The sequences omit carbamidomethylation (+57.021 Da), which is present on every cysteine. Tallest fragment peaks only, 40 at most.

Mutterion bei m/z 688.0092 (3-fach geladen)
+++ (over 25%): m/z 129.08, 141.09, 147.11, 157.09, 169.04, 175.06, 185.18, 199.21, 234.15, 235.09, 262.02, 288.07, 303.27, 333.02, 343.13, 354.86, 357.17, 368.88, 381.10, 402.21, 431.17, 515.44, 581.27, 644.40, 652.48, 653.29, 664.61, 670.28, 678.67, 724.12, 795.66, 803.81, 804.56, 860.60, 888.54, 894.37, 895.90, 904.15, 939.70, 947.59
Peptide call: APSSICAACQQHVHLVQR
Estimated probability: 0.99
Modified residues: only the fixed ones
Formula: C85H140N30O26S2
Bond coverage: 12 of 17
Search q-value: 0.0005
Measured neutral mass: 2061.006 Da
Assigned peaks: 141.09 is a2, 157.09 is y1-18, 169.04 is b2, 175.06 is y1, 303.27 is y2, 343.13 is b4, 402.21 is y3, 515.44 is y4, 581.27 is b16-18^3, 644.40 is y10-17^2, 652.48 is y5, 653.29 is y5 isotope, 664.61 is y17^3, 724.12 is y12^2, 803.81 is y13^2, 860.60 is y14^2, 888.54 is y7, 904.15 is y15^2, 947.59 is y16^2

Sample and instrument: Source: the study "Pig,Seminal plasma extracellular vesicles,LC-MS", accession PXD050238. This sample is of Sus scrofa domesticus origin. Proteomics of seminal plasma extracellular vesicles from boars with extremely high or low sperm motility, to find protein biomarkers related to sperm motility. Twelve boars were studied, six per motility group. Conditions of this sample: strain: Yorkshire; material: seminal plasma extracellular vesicles; extract: ultracentrifugation-isolated vesicles, urea lysis, FASP trypsin digest. The proteins underwent trypsin digestion. The fragmentation method was HCD, and the measurements were made on Orbitrap Fusion. The fragment scans are low resolution (about ±0.5 m/z).